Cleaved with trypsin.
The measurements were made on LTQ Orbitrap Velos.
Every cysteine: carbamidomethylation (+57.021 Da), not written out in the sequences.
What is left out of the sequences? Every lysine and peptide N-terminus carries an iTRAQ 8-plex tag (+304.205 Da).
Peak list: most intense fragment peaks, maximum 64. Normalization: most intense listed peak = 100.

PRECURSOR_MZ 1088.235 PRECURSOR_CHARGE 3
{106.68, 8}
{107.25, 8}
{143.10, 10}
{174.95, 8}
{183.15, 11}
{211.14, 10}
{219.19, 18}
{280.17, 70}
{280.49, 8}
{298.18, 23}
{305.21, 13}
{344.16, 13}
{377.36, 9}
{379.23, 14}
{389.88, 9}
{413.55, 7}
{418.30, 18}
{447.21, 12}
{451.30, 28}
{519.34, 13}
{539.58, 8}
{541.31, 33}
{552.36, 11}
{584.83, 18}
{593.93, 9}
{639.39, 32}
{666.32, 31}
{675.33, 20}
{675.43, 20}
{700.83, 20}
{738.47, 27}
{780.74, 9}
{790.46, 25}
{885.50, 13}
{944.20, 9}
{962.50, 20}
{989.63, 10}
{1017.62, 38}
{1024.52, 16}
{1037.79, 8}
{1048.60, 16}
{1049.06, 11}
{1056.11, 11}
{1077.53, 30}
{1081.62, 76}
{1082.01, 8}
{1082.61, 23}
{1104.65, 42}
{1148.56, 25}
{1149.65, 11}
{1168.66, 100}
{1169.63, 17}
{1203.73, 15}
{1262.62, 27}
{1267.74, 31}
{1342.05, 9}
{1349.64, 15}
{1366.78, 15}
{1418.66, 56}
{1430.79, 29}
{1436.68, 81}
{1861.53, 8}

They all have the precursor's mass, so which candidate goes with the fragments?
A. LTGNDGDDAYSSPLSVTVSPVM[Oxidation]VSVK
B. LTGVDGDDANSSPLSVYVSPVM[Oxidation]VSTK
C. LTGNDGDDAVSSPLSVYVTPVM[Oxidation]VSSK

B, peptide LTGVDGDDANSSPLSVYVSPVM[Oxidation]VSTK. Series b and y, matched ions: 3 for A, 20 for B and 9 for C.

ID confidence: 99%
Explained peaks: y2 (552.36); y3 (639.39); y4 (738.47); y5 (885.50); y7 (1081.62); y7++ (541.31); y8 (1168.66); y8++ (584.83); y9 (1267.74); y10 (1430.79); b1 (418.30); b2 (519.34); b4 (675.43); b5 (790.46); b7 (962.50); b8 (1077.53); b9 (1148.56); b10 (1262.62); b11 (1349.64); b12 (1436.68); y7-CH4SO (1017.62); y8-CH4SO (1104.65); y10-CH4SO (1366.78); y17-H2O++ (1049.06); b12-H2O (1418.66); PL-CO internal (183.15); PL internal (211.14); SPL-H2O internal (280.17); SPL internal (298.18); PVM[Oxidation] internal (344.16)